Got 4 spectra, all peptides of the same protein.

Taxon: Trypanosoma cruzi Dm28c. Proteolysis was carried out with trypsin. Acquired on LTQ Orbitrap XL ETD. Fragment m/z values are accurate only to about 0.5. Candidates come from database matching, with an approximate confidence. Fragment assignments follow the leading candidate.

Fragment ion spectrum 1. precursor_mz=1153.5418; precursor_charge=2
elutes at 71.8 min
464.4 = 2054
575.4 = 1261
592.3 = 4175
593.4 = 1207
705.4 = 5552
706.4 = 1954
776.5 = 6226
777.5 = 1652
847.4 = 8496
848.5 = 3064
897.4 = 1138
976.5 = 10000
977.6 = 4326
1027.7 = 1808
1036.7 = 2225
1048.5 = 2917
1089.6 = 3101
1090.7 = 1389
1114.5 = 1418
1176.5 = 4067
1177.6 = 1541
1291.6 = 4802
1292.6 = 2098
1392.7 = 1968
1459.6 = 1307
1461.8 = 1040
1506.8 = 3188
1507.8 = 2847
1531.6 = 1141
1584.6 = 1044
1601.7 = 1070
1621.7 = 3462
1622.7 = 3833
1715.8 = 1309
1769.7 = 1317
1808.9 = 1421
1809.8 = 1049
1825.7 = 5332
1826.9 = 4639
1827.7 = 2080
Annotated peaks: y4 = 464.4, y5 +Q = 592.3, y6 +L = 705.4, y7 +A = 776.5, y8 +A = 847.4, y9 +E = 976.5, y10 +L = 1089.6, y11 +S = 1176.5, y12 +D = 1291.6, y13 +T = 1392.7, y14 +N = 1506.8, y15 +D = 1621.7, y17 +GF = 1825.7, y19^2+ +FV = 1036.7, b13 = 1459.6, b15 +AA = 1601.7, y5-NH3 = 575.4, y17-NH3 = 1808.9, y19-H2O^2+ = 1027.7, b8-NH3 = 897.4, b15-NH3 = 1584.6, y5 iso1 = 593.4, y6 iso1 = 706.4, y7 iso1 = 777.5, y8 iso1 = 848.5, y9 iso1 = 977.6, y10 iso1 = 1090.7, y11 iso1 = 1177.6, y12 iso1 = 1292.6, y14 iso1 = 1507.8, y15 iso1 = 1622.7, y17-NH3 iso1 = 1809.8, y17 iso1 = 1826.9
Leading candidate: YAFVGFDNTDSLEAALQMTGR [very strong, 99%]

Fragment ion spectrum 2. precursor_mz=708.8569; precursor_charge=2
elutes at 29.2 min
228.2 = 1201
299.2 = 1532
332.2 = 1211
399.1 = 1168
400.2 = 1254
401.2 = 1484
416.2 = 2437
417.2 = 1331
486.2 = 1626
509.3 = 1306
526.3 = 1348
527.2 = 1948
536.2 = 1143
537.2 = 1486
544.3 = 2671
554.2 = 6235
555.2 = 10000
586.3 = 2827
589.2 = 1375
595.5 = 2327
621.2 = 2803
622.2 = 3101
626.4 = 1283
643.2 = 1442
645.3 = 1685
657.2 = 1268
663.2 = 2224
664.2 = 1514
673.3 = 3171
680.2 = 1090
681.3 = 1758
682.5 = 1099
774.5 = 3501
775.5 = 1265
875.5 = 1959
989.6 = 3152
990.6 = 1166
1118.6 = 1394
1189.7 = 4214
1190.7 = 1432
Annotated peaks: y3 +QLR = 416.2, y4 +Q = 544.3, y5 +E = 673.3, y6 +T = 774.5, y7 +T = 875.5, y8 +N = 989.6, y9 +E = 1118.6, y10 +A = 1189.7, y10^2+ = 595.5, b2 +NI = 228.2, b3 +A = 299.2, b6 +ENT = 643.2, y4-H2O = 526.3, b6-NH3 = 626.4, a4 = 400.2, y6 iso1 = 775.5, y8 iso1 = 990.6, y10 iso1 = 1190.7
Leading candidate: NIAENTTEQQLR [very strong, 99%]

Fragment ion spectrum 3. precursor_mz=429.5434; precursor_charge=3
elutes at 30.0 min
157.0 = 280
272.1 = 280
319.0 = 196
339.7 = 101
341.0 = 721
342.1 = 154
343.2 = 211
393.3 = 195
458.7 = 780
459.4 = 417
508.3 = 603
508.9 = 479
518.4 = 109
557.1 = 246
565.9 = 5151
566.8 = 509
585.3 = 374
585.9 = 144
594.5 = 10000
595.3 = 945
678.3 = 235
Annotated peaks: y5 = 678.3, y7^2+ +TH = 458.7, y8^2+ +V = 508.3, y9^2+ +D = 565.9, y10^2+ +G = 594.5, b2 +VG = 157.0, b3 +D = 272.1, y10-H2O^2+ = 585.3, a4 = 343.2
Leading candidate: VGDVTHC(+57.02)TLER [very strong, 99%]

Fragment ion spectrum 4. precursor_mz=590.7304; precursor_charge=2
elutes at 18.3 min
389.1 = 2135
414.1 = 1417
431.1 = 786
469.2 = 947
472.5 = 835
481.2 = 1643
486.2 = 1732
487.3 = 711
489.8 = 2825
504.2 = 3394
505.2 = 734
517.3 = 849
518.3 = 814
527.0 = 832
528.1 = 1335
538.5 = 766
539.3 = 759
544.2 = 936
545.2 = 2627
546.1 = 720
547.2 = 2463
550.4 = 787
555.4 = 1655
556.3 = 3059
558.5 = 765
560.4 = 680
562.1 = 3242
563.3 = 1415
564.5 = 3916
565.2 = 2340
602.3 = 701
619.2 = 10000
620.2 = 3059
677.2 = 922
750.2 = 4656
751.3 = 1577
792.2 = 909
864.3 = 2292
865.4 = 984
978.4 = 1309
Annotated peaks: y3 +NQK = 389.1, y4 +D = 504.2, y5 +D = 619.2, y6 +M = 750.2, y7 +N = 864.3, y8 +N = 978.4, y8^2+ = 489.8, y9^2+ +D = 547.2, b4 = 431.1, b5 +M = 562.1, b6 +D = 677.2, b7 +D = 792.2, y4-H2O = 486.2, y5-NH3 = 602.3, b4-NH3 = 414.1, b5-NH3 = 545.2, y4-H2O iso1 = 487.3, y4 iso1 = 505.2, b5-NH3 iso1 = 546.1, y5 iso1 = 620.2, y6 iso1 = 751.3, y7 iso1 = 865.4
Leading candidate: SDNNMDDNQK [very strong, 99%]

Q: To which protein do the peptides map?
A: RRM domain-containing protein (TCDM_05498, V5BN95).

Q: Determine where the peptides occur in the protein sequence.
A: VGDVTHCTLER (26-36), SDNNMDDNQK (82-91), NIAENTTEQQLR (125-136), YAFVGFDNTDSLEAALQMTGR (156-176).

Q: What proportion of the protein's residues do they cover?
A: The sequence coverage is 54 of 257 residues, equal to 21%.